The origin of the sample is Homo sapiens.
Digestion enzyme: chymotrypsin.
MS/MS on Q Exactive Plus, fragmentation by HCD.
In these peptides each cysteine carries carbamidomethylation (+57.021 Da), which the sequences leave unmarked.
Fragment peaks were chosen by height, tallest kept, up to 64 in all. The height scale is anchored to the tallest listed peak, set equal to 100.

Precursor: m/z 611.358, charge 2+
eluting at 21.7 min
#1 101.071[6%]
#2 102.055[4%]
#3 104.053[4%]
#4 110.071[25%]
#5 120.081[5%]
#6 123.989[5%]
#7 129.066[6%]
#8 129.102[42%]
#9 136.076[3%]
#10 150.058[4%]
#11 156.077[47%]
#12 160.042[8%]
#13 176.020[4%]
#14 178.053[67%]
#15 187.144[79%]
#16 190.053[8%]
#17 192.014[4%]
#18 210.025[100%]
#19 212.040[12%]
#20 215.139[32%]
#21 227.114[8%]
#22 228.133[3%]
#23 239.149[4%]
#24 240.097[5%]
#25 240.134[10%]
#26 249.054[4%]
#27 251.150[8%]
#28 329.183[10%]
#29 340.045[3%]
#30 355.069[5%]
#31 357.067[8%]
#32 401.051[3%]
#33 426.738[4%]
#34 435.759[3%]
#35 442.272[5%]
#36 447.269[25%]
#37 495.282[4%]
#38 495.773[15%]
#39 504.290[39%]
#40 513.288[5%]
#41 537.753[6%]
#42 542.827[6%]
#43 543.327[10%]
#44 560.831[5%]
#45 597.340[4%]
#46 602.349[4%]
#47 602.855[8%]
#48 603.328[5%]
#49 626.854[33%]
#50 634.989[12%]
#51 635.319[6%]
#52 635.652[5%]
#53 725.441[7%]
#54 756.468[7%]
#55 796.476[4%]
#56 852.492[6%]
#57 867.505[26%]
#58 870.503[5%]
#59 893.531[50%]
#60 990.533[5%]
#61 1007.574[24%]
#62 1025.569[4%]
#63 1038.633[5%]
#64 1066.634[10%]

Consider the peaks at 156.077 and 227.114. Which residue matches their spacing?
Peak-to-peak difference 71.037; matches alanine (A), residue mass 71.037.

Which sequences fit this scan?
TINPAKRITAH
Est. probability: 0.99
Other possibilities: -

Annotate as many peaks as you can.
110.07 is immonium H, 156.08 is y1, 187.14 is a2, 215.14 is b2, 227.11 is y2, 228.13 is internal IN, 329.18 is b3, 447.27 is y8(2+), 495.28 is y9-H2O(2+), 495.77 is y9-NH3(2+), 504.29 is y9(2+), 560.83 is y10(2+), 597.34 is y5, 602.35 is parent-H2O(2+), 725.44 is y6, 796.48 is y7, 893.53 is y8, 1007.57 is y9, 1038.63 is a10, 1066.63 is b10

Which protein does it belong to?
Calcium/calmodulin-dependent protein kinase type II subunit beta (CAMK2B, Q13554), residues 254 to 264.